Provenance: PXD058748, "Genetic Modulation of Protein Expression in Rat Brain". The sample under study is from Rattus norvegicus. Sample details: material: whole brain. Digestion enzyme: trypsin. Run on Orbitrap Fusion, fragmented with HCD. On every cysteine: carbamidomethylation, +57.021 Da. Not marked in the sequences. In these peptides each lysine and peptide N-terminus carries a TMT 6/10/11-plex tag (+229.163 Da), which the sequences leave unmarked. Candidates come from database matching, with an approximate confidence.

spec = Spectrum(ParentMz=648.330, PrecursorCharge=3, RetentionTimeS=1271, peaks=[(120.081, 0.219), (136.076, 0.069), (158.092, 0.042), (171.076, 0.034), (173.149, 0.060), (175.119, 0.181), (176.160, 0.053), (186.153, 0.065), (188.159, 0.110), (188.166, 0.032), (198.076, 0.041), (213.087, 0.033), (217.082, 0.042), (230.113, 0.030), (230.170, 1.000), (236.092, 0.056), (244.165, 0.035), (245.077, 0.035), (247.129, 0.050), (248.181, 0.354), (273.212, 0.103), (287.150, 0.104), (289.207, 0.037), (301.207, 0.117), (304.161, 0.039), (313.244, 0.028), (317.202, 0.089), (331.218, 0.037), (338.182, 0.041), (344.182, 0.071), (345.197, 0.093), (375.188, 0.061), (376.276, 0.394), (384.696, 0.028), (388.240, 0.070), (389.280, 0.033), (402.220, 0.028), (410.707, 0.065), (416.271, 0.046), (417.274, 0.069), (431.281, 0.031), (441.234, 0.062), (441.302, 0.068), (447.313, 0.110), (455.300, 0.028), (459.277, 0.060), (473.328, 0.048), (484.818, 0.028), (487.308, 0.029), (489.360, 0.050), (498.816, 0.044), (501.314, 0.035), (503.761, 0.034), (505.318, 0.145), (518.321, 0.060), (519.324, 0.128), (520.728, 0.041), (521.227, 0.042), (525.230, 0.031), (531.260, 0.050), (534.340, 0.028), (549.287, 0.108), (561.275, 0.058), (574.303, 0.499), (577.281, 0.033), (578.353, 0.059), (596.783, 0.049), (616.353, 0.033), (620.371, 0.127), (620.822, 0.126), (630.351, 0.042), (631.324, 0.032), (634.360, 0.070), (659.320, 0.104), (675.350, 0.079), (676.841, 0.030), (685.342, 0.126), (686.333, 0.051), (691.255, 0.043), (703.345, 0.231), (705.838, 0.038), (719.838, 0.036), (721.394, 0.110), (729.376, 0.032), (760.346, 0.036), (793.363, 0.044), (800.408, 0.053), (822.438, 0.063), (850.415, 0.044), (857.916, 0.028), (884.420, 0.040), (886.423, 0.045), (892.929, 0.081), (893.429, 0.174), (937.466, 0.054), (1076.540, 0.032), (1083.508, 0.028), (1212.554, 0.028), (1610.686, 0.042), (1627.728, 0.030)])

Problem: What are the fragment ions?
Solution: 120.081 is immonium F, 230.170 is tag ion, 273.212 is a1, 301.207 is b1, 376.276 is y1, 388.240 is b2, 431.281 is a3, 459.277 is b3, 487.308 is y2-H2O, 503.761 is b7²⁺, 505.318 is y2, 561.275 is b8²⁺, 574.303 is b4, 616.353 is y3-H2O, 620.822 is y8²⁺, 634.360 is y3, 675.350 is a5, 685.342 is y9²⁺, 703.345 is b5, 719.838 is b11²⁺, 721.394 is y4, 822.438 is y5, 850.415 is b6, 937.466 is y6, 1076.540 is y7-NH3

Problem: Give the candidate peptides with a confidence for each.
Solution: ASADEFRDTSEEK
Estimated probability: 99%

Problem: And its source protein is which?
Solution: BRCA1-associated protein (Brap, A6J1D1), residues 79 to 91.

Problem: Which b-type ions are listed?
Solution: b1, b2, b3, b4, b5, b6, b7, b8 and b11.